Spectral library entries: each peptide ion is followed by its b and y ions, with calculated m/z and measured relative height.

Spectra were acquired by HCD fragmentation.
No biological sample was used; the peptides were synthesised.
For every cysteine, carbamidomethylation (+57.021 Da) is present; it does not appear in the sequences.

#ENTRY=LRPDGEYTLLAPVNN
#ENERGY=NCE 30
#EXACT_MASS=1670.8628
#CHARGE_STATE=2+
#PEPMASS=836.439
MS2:
{1229.652, 100} (b11)
{443.225, 100} (y4)
{247.104, 49} (y2)
{1158.615, 37} (b10)
{514.262, 33} (y5)
{1045.531, 15} (b9)
{482.272, 12} (b4)
{1425.774, 11} (b13)
{579.811, 8} (b10²⁺)
{523.269, 8} (b9²⁺)
{133.061, 6} (y1)
{932.447, 6} (b8)
{615.330, 5} (b11²⁺)
{466.727, 5} (b8²⁺)
{668.336, 4} (b6)
{346.172, 4} (y3)
{270.192, 3} (b2)
{831.400, 2} (b7)
{663.856, 2} (b12²⁺)
{627.346, 1} (y6)
{713.390, 1} (b13²⁺)

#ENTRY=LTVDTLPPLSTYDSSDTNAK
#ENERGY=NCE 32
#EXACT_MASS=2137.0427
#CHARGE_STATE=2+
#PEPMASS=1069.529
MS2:
{1495.691, 100} (y14)
{748.349, 70} (y14²⁺)
{1398.638, 14} (y13)
{530.282, 13} (b5)
{215.139, 12} (b2)
{722.332, 12} (y7)
{1188.501, 10} (y11)
{429.234, 8} (b4)
{433.241, 7} (y4)
{837.358, 5} (y8)
{1101.469, 5} (y10)
{1000.422, 5} (y9)
{699.823, 5} (y13²⁺)
{643.366, 4} (b6)
{1301.586, 4} (y12)
{1608.775, 3} (y15)
{635.299, 3} (y6)
{218.150, 3} (y2)
{332.193, 2} (y3)
{548.267, 2} (y5)
{147.113, 2} (y1)
{1709.823, 1} (y16)
{314.207, 1} (b3)
{1824.850, 1} (y17)
{1923.918, 1} (y18)
{950.556, 1} (b9)

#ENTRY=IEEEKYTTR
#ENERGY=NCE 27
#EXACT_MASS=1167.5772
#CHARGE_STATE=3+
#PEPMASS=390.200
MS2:
{528.254, 100} (y8²⁺)
{540.278, 74} (y4)
{377.214, 47} (y3)
{668.373, 21} (y5)
{463.733, 20} (y7²⁺)
{334.690, 16} (y5²⁺)
{797.415, 15} (y6)
{243.134, 14} (b2)
{399.211, 13} (y6²⁺)
{276.167, 10} (y2)
{175.119, 9} (y1)
{270.642, 2} (y4²⁺)
{372.177, 2} (b3)
{497.740, 1} (b8²⁺)
{926.458, 1} (y7)
{447.216, 1} (b7²⁺)
{396.692, 1} (b6²⁺)
{629.314, 1} (b5)

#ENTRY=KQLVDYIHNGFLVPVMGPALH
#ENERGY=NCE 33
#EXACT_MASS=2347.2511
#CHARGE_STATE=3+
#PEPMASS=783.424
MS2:
{156.077, 100} (y1)
{821.434, 74} (y8)
{658.343, 42} (b11²⁺)
{494.272, 36} (y5)
{625.313, 36} (y6)
{584.809, 33} (b10²⁺)
{714.885, 28} (b12²⁺)
{437.251, 25} (y4)
{269.161, 20} (y2)
{411.221, 18} (y8²⁺)
{556.298, 15} (b9²⁺)
{764.420, 12} (b13²⁺)
{860.488, 11} (b7)
{499.277, 11} (b8²⁺)
{920.502, 10} (y9)
{257.161, 10} (b2)
{370.245, 8} (b3)
{724.381, 8} (y7)
{584.340, 7} (b5)
{469.313, 6} (b4)
{747.404, 6} (b6)
{997.547, 4} (b8)
{1033.586, 4} (y10)
{744.893, 3} (y14²⁺)
{340.198, 3} (y3)
{862.480, 3} (b15²⁺)
{1237.676, 3} (y12)
{956.511, 2} (b17²⁺)
{812.946, 2} (b14²⁺)
{460.755, 2} (y9²⁺)
{1111.589, 2} (b9)
{1180.655, 1} (y11)
{1315.679, 1} (b11)
{1168.611, 1} (b10)
{1046.556, 1} (y19²⁺)
{940.480, 1} (y17²⁺)
{801.435, 1} (y15²⁺)
{1351.719, 1} (y13)
{1110.585, 1} (y20²⁺)

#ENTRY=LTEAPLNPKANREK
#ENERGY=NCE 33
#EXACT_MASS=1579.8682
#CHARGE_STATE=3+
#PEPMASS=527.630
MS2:
{583.836, 100} (y10²⁺)
{619.354, 55} (y11²⁺)
{683.875, 51} (y12²⁺)
{734.399, 41} (y13²⁺)
{842.484, 36} (y7)
{215.139, 24} (b2)
{478.767, 15} (y8²⁺)
{575.317, 13} (b11²⁺)
{956.527, 10} (y8)
{617.337, 9} (y5)
{421.746, 9} (y7²⁺)
{739.398, 7} (b7)
{1166.664, 5} (y10)
{535.309, 5} (y9²⁺)
{546.299, 5} (y4)
{1069.611, 3} (y9)
{745.432, 3} (y6)
{147.113, 3} (y1)
{344.182, 3} (b3)
{415.219, 2} (b4)
{432.257, 1} (y3)
{373.219, 1} (y6²⁺)
{512.271, 1} (b5)
{1149.626, 1} (b11)
{276.155, 1} (y2)
{1237.701, 1} (y11)
{518.295, 1} (b10²⁺)
{309.172, 1} (y5²⁺)

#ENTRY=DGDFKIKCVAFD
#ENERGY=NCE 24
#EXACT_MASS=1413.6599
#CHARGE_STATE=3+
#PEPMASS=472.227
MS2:
{134.045, 100} (y1)
{567.784, 58} (b10²⁺)
{281.113, 53} (y2)
{288.083, 36} (b3)
{641.318, 24} (b11²⁺)
{532.266, 16} (b9²⁺)
{173.056, 15} (b2)
{621.813, 15} (y10²⁺)
{676.330, 12} (b6)
{564.299, 11} (y9²⁺)
{650.324, 10} (y11²⁺)
{435.151, 8} (b4)
{482.731, 5} (b8²⁺)
{563.246, 5} (b5)
{804.425, 4} (b7)
{352.150, 3} (y3)
{490.765, 2} (y8²⁺)
{739.344, 2} (y6)
{852.428, 2} (y7)
{1063.524, 1} (b9)
{964.456, 1} (b8)

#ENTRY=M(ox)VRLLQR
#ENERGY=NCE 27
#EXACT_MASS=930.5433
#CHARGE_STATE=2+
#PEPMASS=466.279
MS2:
{175.119, 100} (y1)
{757.439, 70} (b6)
{529.346, 32} (y4)
{629.380, 31} (b5)
{416.262, 20} (y3)
{379.223, 12} (b6²⁺)
{303.178, 11} (y2)
{392.761, 9} (y6²⁺)
{516.296, 8} (b4)
{403.212, 8} (b3)
{247.111, 6} (b2)

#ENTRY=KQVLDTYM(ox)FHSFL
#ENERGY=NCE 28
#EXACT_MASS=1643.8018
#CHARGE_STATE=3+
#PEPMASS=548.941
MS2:
{685.388, 100} (b6)
{797.365, 99} (y6)
{132.102, 98} (y1)
{650.330, 48} (y5)
{584.340, 47} (b5)
{757.361, 37} (b12²⁺)
{683.827, 34} (b11²⁺)
{356.229, 27} (b3)
{848.451, 25} (b7)
{469.313, 23} (b4)
{480.718, 20} (y7²⁺)
{503.261, 19} (y4)
{640.311, 19} (b10²⁺)
{279.170, 14} (y2)
{399.186, 8} (y6²⁺)
{343.198, 8} (b6²⁺)
{292.674, 5} (b5²⁺)
{498.247, 4} (b8²⁺)
{366.202, 4} (y3)
{257.161, 4} (b2)

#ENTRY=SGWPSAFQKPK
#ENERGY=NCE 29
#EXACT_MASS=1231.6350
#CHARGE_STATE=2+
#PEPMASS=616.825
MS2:
{902.509, 100} (y8)
{451.758, 99} (y8²⁺)
{331.140, 24} (b3)
{805.457, 20} (y7)
{718.425, 11} (y6)
{244.166, 11} (y2)
{544.798, 10} (y9²⁺)
{647.388, 8} (y5)
{372.261, 6} (y3)
{500.319, 3} (y4)
{428.193, 3} (b4)
{147.113, 2} (y1)
{145.061, 2} (b2)
{573.309, 2} (y10²⁺)
{403.232, 1} (y7²⁺)
{586.262, 1} (b6)
{1088.589, 1} (y9)

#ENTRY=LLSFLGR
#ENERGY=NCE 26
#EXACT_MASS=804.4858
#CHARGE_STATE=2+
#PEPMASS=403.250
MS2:
{579.325, 100} (y5)
{692.409, 14} (y6)
{227.175, 13} (b2)
{492.293, 8} (y4)
{345.224, 6} (y3)
{232.140, 3} (y2)
{175.119, 2} (y1)
{314.207, 1} (b3)
{346.708, 1} (y6²⁺)
{246.650, 1} (y4²⁺)
{290.166, 1} (y5²⁺)
{461.276, 1} (b4)

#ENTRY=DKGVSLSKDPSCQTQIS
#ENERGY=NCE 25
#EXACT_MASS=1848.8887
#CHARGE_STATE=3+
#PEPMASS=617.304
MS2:
{816.388, 100} (b15²⁺)
{219.134, 52} (y2)
{106.050, 50} (y1)
{752.359, 24} (b14²⁺)
{701.835, 24} (b13²⁺)
{600.335, 17} (b6)
{400.219, 16} (b4)
{637.806, 15} (b12²⁺)
{487.251, 13} (b5)
{872.930, 13} (b16²⁺)
{465.748, 9} (b9²⁺)
{244.129, 9} (b2)
{557.791, 8} (b11²⁺)
{687.367, 8} (b7)
{930.489, 5} (b9)
{347.193, 3} (y3)
{301.151, 2} (b3)
{803.891, 2} (y15²⁺)
{408.235, 2} (b8²⁺)
{815.462, 1} (b8)
{576.299, 1} (y5)
{448.240, 1} (y4)
{344.187, 1} (b7²⁺)